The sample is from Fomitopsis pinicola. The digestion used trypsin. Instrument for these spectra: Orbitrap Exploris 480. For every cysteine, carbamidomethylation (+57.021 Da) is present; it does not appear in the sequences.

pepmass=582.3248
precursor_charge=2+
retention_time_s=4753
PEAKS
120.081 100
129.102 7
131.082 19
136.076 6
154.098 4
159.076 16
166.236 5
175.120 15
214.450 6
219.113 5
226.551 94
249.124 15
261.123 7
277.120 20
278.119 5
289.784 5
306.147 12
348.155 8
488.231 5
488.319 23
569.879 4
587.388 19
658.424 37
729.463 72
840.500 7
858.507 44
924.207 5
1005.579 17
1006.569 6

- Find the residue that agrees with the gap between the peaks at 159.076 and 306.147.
  Observed 147.071, residue mass 147.068, matched to phenylalanine (F).

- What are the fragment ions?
  175.120: y1 +R | 488.319: y4 +SLL | 587.388: y5 +V | 658.424: y6 +A | 729.463: y7 +A | 858.507: y8 +E | 1005.579: y9 +F | 159.076: b2 +SA | 306.147: b3 +F | 840.500: y8-H2O | 131.082: a2 | 219.113: int(AF) | 249.124: int(FE-CO) | 277.120: int(FE) | 348.155: int(AFE) | 120.081: imm(F)

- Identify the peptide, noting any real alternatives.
  SAFEAAVSLLR (high, 99%)

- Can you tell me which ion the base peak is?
  The annotation at m/z 120.081 is imm(F), which stands for the immonium ion of phenylalanine.

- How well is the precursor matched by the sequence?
  Error in ppm: +0.4 (calculated m/z 582.3246).

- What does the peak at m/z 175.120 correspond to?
  What appears at m/z 175.120 is y1, namely the last residue (R), charge 1+.